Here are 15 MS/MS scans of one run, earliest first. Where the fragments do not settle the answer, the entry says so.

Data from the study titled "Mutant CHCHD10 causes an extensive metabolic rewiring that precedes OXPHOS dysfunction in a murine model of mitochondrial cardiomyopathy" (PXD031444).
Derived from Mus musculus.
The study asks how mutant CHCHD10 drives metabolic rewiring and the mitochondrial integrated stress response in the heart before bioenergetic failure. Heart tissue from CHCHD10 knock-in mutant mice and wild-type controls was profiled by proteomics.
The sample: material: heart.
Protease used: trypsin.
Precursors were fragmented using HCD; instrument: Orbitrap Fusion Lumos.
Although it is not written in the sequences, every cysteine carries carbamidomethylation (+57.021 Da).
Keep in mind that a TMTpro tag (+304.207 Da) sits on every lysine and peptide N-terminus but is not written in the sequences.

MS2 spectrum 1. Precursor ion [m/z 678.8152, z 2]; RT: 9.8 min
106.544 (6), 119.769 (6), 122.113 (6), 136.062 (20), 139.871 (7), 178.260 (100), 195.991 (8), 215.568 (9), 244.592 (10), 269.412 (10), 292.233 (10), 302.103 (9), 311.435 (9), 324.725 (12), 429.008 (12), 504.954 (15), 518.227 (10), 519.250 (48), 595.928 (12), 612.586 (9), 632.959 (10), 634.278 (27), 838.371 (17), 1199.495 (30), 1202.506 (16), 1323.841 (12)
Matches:
1. SSEDDGASER (confidence 60%)
Observed mass: 1355.616 Da
Marked peaks:
519.25,y5
634.28,y6
838.37,b5

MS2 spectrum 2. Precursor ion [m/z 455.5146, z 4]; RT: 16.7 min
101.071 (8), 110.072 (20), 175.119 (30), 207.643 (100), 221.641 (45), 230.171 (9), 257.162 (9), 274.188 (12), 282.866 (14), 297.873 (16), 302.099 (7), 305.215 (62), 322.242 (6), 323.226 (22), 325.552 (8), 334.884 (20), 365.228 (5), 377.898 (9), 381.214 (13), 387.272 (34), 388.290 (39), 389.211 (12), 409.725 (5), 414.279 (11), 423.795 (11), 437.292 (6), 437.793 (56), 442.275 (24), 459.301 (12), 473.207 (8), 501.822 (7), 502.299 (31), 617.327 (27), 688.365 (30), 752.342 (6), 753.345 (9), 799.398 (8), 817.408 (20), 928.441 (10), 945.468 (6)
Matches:
1. HKQEADDIVR (confidence 99%)
Formula: C66[13C]14H133N19[15N]4O24 | Protein: Laminin subunit gamma-1 (Lamc1, P02468) | Organism: Mus musculus | Observed mass: 1818.029 Da
Marked peaks:
101.07,immonium Q
110.07,immonium H
175.12,y1
221.64,b1(2+)
257.16,y2-NH3
274.19,y2
302.10,internal ADD
305.22,intact tag
334.88,b3(3+)
377.90,b4(3+)
387.27,y3
414.28,a1
437.79,b2(2+)
442.28,b1
501.82,b3(2+)
502.30,y4
617.33,y5
688.37,y6
799.40,y7-H2O
817.41,y7
928.44,y8-NH3
945.47,y8

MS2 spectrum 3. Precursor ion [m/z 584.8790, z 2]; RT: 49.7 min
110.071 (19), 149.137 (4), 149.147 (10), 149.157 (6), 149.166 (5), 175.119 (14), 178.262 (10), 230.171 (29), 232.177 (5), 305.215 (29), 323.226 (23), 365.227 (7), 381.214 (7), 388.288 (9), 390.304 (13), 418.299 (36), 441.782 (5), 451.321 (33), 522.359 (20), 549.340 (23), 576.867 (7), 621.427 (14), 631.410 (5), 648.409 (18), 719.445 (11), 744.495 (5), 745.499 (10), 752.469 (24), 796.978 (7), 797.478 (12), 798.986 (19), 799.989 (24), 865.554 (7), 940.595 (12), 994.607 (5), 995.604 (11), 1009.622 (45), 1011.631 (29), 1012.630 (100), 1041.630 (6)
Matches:
1. LVNLHLR (confidence 85%)
Formula: C47[13C]7H94N14[15N]2O12 | Observed mass: 1167.743 Da
Marked peaks:
110.07,immonium H
175.12,y1
305.22,intact tag
390.30,a1
418.30,b1
631.41,b3
744.50,b4

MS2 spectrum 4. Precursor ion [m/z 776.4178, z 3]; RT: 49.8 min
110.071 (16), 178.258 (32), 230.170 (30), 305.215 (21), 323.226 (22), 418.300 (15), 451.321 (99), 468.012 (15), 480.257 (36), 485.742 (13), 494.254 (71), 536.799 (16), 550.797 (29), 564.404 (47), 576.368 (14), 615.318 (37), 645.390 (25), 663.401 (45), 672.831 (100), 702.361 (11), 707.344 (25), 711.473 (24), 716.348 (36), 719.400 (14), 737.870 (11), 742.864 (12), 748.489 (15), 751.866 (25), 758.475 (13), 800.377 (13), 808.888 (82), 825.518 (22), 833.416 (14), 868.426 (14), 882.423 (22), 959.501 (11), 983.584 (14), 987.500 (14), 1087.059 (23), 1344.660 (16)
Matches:
1. REEMHLEDSANFIK (confidence 99%)
Formula: C89[13C]14H165N23[15N]4O31S | Protein: Sarcoplasmic/endoplasmic reticulum calcium ATPase 2 (Atp2a2, O55143) | Organism: Mus musculus | Observed mass: 2326.232 Da
Marked peaks:
110.07,immonium H
305.22,intact tag
451.32,y1
485.74,b5-NH3(2+)
494.25,b5(2+)
550.80,b6(2+)
564.40,y2
615.32,b7(2+)
672.83,b8(2+)
707.34,b9-H2O(2+)
711.47,y3
716.35,b9(2+)
719.40,b3
742.86,b10-H2O(2+)
751.87,b10(2+)
800.38,b11-NH3(2+)
808.89,b11(2+)
825.52,y4
833.42,b4-NH3
882.42,b12(2+)
959.50,a5
983.58,y6
987.50,b5
1344.66,b8

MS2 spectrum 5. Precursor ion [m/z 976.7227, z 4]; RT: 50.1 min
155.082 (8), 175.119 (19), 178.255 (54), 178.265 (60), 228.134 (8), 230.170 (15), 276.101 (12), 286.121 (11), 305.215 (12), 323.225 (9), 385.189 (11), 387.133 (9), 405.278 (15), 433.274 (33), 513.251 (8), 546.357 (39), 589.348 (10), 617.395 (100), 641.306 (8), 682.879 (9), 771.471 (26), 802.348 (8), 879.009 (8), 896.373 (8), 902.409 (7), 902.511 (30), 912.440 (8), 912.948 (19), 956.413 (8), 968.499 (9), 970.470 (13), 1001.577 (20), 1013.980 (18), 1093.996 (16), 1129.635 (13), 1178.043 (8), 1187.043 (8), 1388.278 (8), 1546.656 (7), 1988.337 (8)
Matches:
1. QLAPGMVQQM(ox)QSVCSDCNGEGEVINEKDR (confidence 90%)
Formula: C146[13C]14H265N43[15N]4O57S4 | Protein: DnaJ homolog subfamily A member 2 (Dnaja2, Q9QYJ0) | Organism: Mus musculus | Observed mass: 3902.862 Da
Marked peaks:
155.08,internal PG
175.12,y1
228.13,internal VQ
276.10,internal QM(ox)
286.12,internal PGM
305.22,intact tag
385.19,internal PGMV
405.28,a1
433.27,b1
513.25,internal PGMVQ
546.36,b2
589.35,y7(2+)
617.40,b3
641.31,internal PGMVQQ
771.47,b5
902.51,b6
912.44,y13(2+)
1001.58,b7
1129.64,b8

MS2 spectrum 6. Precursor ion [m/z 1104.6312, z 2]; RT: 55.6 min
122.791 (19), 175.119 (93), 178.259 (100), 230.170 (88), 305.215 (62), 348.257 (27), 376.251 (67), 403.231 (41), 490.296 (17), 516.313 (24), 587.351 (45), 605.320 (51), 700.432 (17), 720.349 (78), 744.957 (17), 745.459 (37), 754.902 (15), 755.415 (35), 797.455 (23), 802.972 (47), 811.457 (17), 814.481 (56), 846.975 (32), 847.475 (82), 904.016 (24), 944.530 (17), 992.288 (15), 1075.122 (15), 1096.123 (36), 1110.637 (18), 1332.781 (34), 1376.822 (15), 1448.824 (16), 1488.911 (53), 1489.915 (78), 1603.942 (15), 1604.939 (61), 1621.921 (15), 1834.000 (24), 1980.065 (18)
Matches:
1. ANDDLKENIAIVER (confidence 99%)
Formula: C83[13C]14H164N22[15N]4O31 | Observed mass: 2207.248 Da
Marked peaks:
175.12,y1
305.22,intact tag
348.26,a1
376.25,b1
403.23,y3
490.30,b2
516.31,y4
587.35,y5
605.32,b3
700.43,y6
720.35,b4
744.96,y10(2+)
797.46,y7-NH3
811.46,b9(2+)
814.48,y7
846.98,b10(2+)
944.53,b12-NH3(2+)
1096.12,prec-NH3(2+)
1488.91,y10
1489.92,y10+i
1603.94,y11
1621.92,b9

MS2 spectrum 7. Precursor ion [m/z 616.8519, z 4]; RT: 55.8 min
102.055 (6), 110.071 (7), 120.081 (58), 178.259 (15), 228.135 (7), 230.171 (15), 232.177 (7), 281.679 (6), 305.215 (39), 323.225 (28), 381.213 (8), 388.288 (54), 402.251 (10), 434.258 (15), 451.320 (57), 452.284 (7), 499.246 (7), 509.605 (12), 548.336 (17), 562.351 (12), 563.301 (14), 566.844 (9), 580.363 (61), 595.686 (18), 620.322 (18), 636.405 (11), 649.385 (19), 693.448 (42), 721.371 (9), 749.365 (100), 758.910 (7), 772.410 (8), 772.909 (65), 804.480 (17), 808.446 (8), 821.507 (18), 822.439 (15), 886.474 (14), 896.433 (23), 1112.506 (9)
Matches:
1. EEGEFTDKVQIEK (confidence 99%)
Formula: C91[13C]21H181N19[15N]6O35 | Protein: Titin (Ttn, A2ASS6) | Organism: Mus musculus | Observed mass: 2463.378 Da
Marked peaks:
102.06,immonium E
120.08,immonium F
228.14,internal VQ
281.68,y2-H2O(2+)
305.22,intact tag
402.25,y4-H2O(2+)
434.26,b1
451.32,y1
548.34,internal DK
562.35,y2-H2O
563.30,b2
580.36,y2
620.32,b3
649.39,internal TDK
693.45,y3
721.37,a4
749.37,b4
772.91,b8(2+)
804.48,y4-NH3
821.51,y4
822.44,b9(2+)
886.47,b10(2+)
896.43,b5
1112.51,b7

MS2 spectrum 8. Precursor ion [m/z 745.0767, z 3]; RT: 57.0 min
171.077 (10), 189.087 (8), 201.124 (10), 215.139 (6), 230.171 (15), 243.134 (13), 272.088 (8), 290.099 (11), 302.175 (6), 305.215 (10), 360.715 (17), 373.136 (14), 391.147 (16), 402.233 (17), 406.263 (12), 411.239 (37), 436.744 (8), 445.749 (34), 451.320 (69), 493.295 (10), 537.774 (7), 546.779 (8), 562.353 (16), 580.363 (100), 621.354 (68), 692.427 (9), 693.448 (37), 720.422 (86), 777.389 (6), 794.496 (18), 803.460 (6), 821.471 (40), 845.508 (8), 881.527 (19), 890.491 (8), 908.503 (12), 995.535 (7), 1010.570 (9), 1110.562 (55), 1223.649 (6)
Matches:
1. TSQVTSSDLESTLEK (confidence 99%)
Formula: C82[13C]14H163N19[15N]4O36 | Protein: Leucine-rich PPR motif-containing protein, mitochondrial (Lrpprc, Q6PB66) | Organism: Mus musculus | Observed mass: 2232.208 Da
Marked peaks:
171.08,internal TS-H2O
189.09,internal TS
201.12,internal VT
215.14,internal TL
243.13,internal LE
272.09,internal SSD-H2O
290.10,internal SSD
305.22,intact tag
391.15,internal TSSD
406.26,b1
451.32,y1
493.30,b2
562.35,y2-H2O
580.36,y2
621.35,b3
692.43,a4
693.45,y3
720.42,b4
794.50,y4
803.46,b5-H2O
821.47,b5
881.53,y5
890.49,b6-H2O
908.50,b6
995.54,b7
1010.57,y6
1110.56,b8
1223.65,b9

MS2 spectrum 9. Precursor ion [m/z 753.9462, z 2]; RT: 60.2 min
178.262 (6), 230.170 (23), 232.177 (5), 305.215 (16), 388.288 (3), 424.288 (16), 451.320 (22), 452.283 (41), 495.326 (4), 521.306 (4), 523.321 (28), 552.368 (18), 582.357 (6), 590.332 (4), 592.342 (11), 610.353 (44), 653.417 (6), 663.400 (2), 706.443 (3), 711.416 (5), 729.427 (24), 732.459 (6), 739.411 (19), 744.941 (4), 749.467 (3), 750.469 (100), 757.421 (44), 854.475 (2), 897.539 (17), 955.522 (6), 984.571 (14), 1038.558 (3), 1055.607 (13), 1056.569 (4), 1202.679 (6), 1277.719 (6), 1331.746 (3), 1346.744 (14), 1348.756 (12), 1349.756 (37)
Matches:
1. FASFLDAK (confidence 60%)
2. FASLFDAK (confidence 15%)
Observed mass: 1505.878 Da
Marked peaks (top candidate):
305.22,intact tag
424.29,a1
451.32,y1
452.28,b1
495.33,a2
523.32,b2
582.36,a3
592.34,b3-H2O
610.35,b3
729.43,a4
732.46,y4-H2O
739.41,b4-H2O
744.94,prec-H2O(2+)
750.47,y4
757.42,b4
897.54,y5
984.57,y6
1038.56,b7-H2O
1055.61,y7
1056.57,b7

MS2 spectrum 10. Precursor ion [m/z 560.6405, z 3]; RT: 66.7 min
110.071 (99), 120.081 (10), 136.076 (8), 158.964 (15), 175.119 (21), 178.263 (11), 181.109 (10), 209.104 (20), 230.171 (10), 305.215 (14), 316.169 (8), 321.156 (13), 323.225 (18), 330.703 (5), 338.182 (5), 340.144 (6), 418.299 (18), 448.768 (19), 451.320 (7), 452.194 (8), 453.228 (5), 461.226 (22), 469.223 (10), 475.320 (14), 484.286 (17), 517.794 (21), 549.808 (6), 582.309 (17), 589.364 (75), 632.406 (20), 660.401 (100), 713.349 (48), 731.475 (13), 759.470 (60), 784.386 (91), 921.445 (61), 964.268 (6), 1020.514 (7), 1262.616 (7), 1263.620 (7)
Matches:
1. LGNAVHAMIMYR (confidence 99%)
Formula: C68[13C]7H123N19[15N]2O18S2 | Protein: Carnitine O-palmitoyltransferase 1, muscle isoform (Cpt1b, Q924X2) | Organism: Mus musculus | Observed mass: 1678.900 Da
Marked peaks:
110.07,immonium H
136.08,immonium Y
175.12,y1
181.11,internal HA-CO
209.10,internal HA
305.22,intact tag
316.17,internal AMI
321.16,y2-NH3
338.18,y2
340.14,internal HAM
418.30,b1
448.77,b6(2+)
452.19,y3-NH3
453.23,internal HAMI
461.23,y7(2+)
469.22,y3
475.32,b2
484.29,b7(2+)
549.81,b8(2+)
582.31,y4
589.36,b3
632.41,a4
660.40,b4
713.35,y5
731.48,a5
759.47,b5
784.39,y6
921.45,y7
1020.51,y8
1262.62,y11
1263.62,y11+i

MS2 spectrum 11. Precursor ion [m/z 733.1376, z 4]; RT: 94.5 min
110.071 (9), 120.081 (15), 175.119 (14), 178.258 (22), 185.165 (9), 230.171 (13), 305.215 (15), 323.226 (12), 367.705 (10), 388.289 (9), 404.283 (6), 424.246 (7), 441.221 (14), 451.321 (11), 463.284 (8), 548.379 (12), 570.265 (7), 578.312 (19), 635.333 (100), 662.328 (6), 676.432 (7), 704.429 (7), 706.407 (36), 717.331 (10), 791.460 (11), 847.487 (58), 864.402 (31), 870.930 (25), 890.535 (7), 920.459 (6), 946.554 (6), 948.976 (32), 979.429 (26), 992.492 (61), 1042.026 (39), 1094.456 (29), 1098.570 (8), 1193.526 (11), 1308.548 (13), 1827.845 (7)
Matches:
1. SADGVIVSGVKDVDDFFEHER (confidence 99%)
Formula: C117[13C]14H203N29[15N]4O42 | Protein: Sorting nexin-6 (Snx6, Q6P8X1) | Organism: Mus musculus | Observed mass: 2928.521 Da
Marked peaks:
110.07,immonium H
120.08,immonium F
175.12,y1
305.22,intact tag
441.22,y3
463.28,b2
570.27,y4
578.31,b3
635.33,b4
676.43,internal SGVK
704.43,internal GVKD
717.33,y5
847.49,b6
864.40,y6
870.93,y11(2+)
920.46,y12(2+)
946.55,b7
948.98,y13(2+)
979.43,y7
992.49,y14(2+)
1042.03,y15(2+)
1094.46,y8
1098.57,y16(2+)
1193.53,y9
1308.55,y10

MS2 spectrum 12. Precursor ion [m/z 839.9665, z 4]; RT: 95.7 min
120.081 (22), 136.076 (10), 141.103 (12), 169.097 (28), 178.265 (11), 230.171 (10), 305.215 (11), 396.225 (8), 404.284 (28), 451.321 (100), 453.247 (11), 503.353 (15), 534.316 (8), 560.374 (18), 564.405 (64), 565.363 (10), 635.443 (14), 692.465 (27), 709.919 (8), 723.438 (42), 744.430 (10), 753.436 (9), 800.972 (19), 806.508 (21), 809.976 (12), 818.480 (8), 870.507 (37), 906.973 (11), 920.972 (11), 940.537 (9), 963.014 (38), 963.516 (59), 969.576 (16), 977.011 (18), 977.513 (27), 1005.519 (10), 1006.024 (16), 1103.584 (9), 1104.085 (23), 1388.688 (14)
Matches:
1. VVGYFVSGCDPTIM(ox)GIGPVPAINGALK (confidence 90%)
Formula: C140[13C]14H248N32[15N]4O42S2 | Protein: 3-ketoacyl-CoA thiolase, mitochondrial (Acaa2, Q8BWT1) | Organism: Mus musculus | Observed mass: 3355.837 Da
Marked peaks:
120.08,immonium F
136.08,immonium Y
141.10,internal PA-CO
169.10,internal PA
305.22,intact tag
396.23,internal PAIN
404.28,b1
451.32,y1
453.25,internal PAING
503.35,b2
560.37,b3
564.41,y2
635.44,y3
692.47,y4
723.44,b4
806.51,y5
870.51,b5
969.58,b6
1388.69,b10

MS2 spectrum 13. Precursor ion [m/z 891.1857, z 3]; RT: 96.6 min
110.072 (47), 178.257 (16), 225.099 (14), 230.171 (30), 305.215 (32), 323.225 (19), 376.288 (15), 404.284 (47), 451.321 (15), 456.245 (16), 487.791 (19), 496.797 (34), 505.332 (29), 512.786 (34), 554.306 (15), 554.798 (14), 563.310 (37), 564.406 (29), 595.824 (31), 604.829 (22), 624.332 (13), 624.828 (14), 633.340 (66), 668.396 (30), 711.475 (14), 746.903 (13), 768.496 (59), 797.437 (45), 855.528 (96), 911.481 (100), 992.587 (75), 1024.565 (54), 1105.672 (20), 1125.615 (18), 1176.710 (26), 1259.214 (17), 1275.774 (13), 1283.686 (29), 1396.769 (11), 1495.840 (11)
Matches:
1. VTYENLTTGIVAIHSGFKL (confidence 99%)
Formula: C111[13C]14H201N25[15N]4O34 | Protein: 2-methoxy-6-polyprenyl-1,4-benzoquinol methylase, mitochondrial (Coq5, Q9CXI0) | Organism: Mus musculus | Observed mass: 2670.535 Da
Marked peaks:
110.07,immonium H
225.10,internal HS
305.22,intact tag
376.29,a1
404.28,b1
487.79,y6-H2O(2+)
496.80,y6(2+)
505.33,b2
564.41,y2
668.40,b3
711.48,y3
768.50,y4
797.44,b4
855.53,y5
911.48,b5
992.59,y6
1024.57,b6
1105.67,y7
1125.62,b7
1176.71,y8
1275.77,y9
1283.69,b9
1396.77,b10
1495.84,b11

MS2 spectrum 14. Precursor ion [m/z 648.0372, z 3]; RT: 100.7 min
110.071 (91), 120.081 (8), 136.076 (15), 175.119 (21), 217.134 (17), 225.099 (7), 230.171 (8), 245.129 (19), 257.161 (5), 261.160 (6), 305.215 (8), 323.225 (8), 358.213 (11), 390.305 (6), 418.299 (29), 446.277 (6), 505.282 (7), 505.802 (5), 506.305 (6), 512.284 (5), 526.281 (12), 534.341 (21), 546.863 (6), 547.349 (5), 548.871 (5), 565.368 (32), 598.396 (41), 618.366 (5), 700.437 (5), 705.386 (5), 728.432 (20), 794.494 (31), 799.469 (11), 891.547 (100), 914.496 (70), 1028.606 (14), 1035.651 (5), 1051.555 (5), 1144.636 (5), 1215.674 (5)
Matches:
1. LFYADHPFIFLVR (confidence 99%)
Formula: C91[13C]7H141N19[15N]2O20 | Protein: Serpin H1 (Serpinh1, P19324) | Organism: Mus musculus | Observed mass: 1941.090 Da
Marked peaks:
110.07,immonium H
120.08,immonium F
136.08,immonium Y
175.12,y1
217.13,internal PF-CO
245.13,internal PF
257.16,y2-NH3
261.16,internal FI
305.22,intact tag
358.21,internal PFI
390.31,a1
418.30,b1
446.28,y7(2+)
505.28,internal PFIF
526.28,b6(2+)
534.34,y4
565.37,b2
618.37,internal PFIFL
700.44,a3
728.43,b3
794.49,y6
799.47,b4
891.55,y7
914.50,b5
1028.61,y8
1051.56,b6

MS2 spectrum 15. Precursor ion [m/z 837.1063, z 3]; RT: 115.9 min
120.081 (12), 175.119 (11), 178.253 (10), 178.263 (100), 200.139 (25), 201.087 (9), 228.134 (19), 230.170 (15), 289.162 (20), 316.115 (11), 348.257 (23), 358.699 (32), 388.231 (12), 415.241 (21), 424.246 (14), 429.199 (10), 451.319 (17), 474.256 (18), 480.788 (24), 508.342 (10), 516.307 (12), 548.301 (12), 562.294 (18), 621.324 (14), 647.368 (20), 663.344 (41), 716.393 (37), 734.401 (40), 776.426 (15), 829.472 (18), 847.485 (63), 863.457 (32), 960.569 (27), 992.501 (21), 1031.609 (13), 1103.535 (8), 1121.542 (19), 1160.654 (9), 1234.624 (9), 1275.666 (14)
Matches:
1. ENVSLLAEDLEESLTSSVGGR (confidence 99%)
Formula: C99[13C]7H178N26[15N]2O41 | Protein: Nuclear pore complex protein Nup133 (Nup133, Q8R0G9) | Organism: Mus musculus | Observed mass: 2508.297 Da
Marked peaks:
175.12,y1
201.09,internal AE
289.16,y3
316.12,internal AED
388.23,y4
429.20,internal LAED
548.30,b2
562.29,y6
647.37,b3
663.34,y7
716.39,b4-H2O
734.40,b4
776.43,y8
829.47,b5-H2O
847.49,b5
863.46,y9
960.57,b6
992.50,y10
1031.61,b7
1103.54,y11-H2O
1121.54,y11
1160.65,b8
1234.62,y12
1275.67,b9